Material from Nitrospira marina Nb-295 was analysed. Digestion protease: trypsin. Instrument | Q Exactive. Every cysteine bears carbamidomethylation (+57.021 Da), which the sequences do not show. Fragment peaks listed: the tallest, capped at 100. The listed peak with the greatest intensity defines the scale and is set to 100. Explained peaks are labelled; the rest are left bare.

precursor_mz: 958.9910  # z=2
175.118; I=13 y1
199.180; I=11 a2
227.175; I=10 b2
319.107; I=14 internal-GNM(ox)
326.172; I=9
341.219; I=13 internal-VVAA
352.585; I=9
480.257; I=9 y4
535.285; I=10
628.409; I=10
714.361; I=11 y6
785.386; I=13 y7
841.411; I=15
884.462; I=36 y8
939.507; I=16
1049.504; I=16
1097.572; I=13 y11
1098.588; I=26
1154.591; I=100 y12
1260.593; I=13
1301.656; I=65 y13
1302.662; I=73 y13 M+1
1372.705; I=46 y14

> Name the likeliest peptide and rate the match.
ILGNM(ox)AFGGGVVAAYAAYR
Confidence: confident

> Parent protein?
Ubiquinol oxidase (Electrogenic, proton-motive force generating) (NSPZN2_160044, A0ABN7LFD5, Nitrospira defluvii), residues 272 to 290; it is shared, with other genes numbering 1.